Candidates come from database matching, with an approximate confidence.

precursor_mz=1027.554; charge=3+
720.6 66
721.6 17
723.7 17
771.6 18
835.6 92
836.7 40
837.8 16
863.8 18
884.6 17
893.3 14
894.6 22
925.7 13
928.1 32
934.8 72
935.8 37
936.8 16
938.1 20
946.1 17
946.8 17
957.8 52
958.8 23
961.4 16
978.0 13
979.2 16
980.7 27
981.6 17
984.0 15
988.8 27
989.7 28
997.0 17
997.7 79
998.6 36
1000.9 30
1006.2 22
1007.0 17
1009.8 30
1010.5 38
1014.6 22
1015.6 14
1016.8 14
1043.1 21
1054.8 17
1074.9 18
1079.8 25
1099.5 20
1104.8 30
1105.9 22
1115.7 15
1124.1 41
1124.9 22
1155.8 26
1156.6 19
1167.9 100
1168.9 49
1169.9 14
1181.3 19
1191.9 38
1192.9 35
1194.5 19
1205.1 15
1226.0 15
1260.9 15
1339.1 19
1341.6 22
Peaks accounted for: 1167.9 = b(11) | 835.6 = y(7) | 997.7 = b(9) | 934.8 = y(8) | 720.6 = y(6) | 957.8 = y(18)²⁺ | 1168.9 = b(11) iso1 | 1124.1 = b(22)²⁺ | 836.7 = y(7) iso1 | 1191.9 = y(11) | 935.8 = y(8) iso1 | 998.6 = b(9) iso1 | 1192.9 = y(11) iso1 | 1104.8 = y(10) | 1155.8 = y(22)²⁺ | 1105.9 = y(10) iso1 | 1099.5 = y(21)²⁺ | 1181.3 = b(23)²⁺ | 771.6 = b(7) | 1054.8 = b(10) | 884.6 = b(8) | 721.6 = y(6) iso1 | 1016.8 = y(9)-NH3
Proposed peptide: QEDLEGVLLGIGNPLLDISAVVDPSFLEK (90%)
Elemental formula: C139H226N32O46; Matched intensity: 53%; Bonds covered: 10 of 28; Neutral mass: 3079.640 Da

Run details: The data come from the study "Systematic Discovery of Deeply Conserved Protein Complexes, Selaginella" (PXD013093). This one is from Selaginella moellendorffii. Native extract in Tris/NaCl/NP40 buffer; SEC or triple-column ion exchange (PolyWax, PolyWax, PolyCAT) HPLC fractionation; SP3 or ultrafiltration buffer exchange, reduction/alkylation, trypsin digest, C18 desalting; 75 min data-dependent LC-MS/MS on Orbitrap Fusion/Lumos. Conditions of this sample: run type: fraction series; material: green tissue; extract: native protein extract, size exclusion chromatography; fraction: SEC fraction 20. The digestion used trypsin. Which instrument? Orbitrap Fusion Lumos. Expect fragment mass errors of up to 0.5 m/z.